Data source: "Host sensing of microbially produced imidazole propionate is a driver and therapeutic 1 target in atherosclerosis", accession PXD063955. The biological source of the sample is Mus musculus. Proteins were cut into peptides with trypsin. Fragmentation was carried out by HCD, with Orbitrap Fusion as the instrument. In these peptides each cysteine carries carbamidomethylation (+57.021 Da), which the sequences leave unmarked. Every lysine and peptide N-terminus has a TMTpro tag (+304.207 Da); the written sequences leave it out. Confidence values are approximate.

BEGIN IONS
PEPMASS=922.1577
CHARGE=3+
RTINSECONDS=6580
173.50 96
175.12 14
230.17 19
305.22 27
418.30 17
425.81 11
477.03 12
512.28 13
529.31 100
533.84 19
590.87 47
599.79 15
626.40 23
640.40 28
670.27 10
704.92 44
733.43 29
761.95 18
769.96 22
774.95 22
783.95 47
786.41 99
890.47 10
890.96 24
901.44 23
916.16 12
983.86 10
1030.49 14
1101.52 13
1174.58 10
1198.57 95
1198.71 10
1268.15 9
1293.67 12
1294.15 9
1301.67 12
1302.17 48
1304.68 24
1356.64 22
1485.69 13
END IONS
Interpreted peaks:
ion	m/z
y1 +R	175.12
y5	529.31
y8 +GAE	786.41
y9 +D	901.44
y10 +E	1030.49
y11 +A	1101.52
y12 +P	1198.57
y12++	599.79
y14 +GT	1356.64
y15 +E	1485.69
b1 +I	418.30
b2++ +K	425.81
b4++ +SE	533.84
b5++ +N	590.87
b6++ +V	640.40
b7++ +E	704.92
b8++ +G	733.43
b9++ +T	783.95
y5-NH3	512.28
b9-H2O++	774.95
p-H2O+++	916.16
cleaved tag	305.22
Shortlist:
  IKSENVEGTPAEDGAEPGSLR	99%
Modified residues: only the fixed ones | Precursor mass error: -0.8 ppm | Share of listed intensity explained: 66% | Backbone bonds with an ion: 14 of 20 | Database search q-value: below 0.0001 | From protein: DNA topoisomerase 2-alpha (Top2a, Q01320) | Location: 1237-1257 | Taxon: Mus musculus | Precursor neutral mass: 2763.451 Da | Stretches of unproven order: S3-E4, G14-E16, P17-L20